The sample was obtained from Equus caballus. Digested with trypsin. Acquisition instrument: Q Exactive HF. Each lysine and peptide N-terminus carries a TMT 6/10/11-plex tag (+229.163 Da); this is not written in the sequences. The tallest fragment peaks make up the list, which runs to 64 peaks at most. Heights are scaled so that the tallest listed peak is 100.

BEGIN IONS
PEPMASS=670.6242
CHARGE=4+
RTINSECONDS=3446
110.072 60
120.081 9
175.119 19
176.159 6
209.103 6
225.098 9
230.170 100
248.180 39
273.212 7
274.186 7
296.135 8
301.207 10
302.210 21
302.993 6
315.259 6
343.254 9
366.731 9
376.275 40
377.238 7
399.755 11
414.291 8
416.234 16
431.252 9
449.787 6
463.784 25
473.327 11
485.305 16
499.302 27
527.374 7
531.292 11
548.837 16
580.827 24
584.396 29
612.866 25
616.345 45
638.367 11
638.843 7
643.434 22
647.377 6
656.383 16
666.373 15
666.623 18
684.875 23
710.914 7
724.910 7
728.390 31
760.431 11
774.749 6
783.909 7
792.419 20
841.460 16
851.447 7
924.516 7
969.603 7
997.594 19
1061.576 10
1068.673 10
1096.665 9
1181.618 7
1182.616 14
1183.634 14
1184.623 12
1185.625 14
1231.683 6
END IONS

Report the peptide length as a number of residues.
The peptide is 20 residues long.

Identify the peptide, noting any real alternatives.
LRGIEQAVQSHAVAEEEARK - 99%

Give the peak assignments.
110.072 (immonium H); 209.103 (internal HA); 225.098 (internal SH); 230.170 (intact tag); 296.135 (internal SHA); 302.210 (y3^2); 315.259 (a1); 343.254 (b1); 366.731 (y4^2); 376.275 (y1); 399.755 (b5^2); 431.252 (y5^2); 463.784 (b6^2); 499.302 (b7^2); 531.292 (y7^2); 548.837 (b8^2); 580.827 (y8^2); 612.866 (b9^2); 616.345 (y9^2); 647.377 (b10-H2O^2); 656.383 (b10^2); 666.373 (precursor-NH3^4); 666.623 (precursor-NH3^4+i); 684.875 (y10^2); 724.910 (b11^2); 728.390 (y11^2); 760.431 (b12^2); 783.909 (y12-NH3^2); 792.419 (y12^2); 969.603 (a7); 997.594 (b7); 1061.576 (y7); 1068.673 (a8); 1096.665 (b8); 1231.683 (y9)

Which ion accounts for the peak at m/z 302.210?
It is y3^2 at m/z 302.210: the last 3 residues (ARK), charge 2+.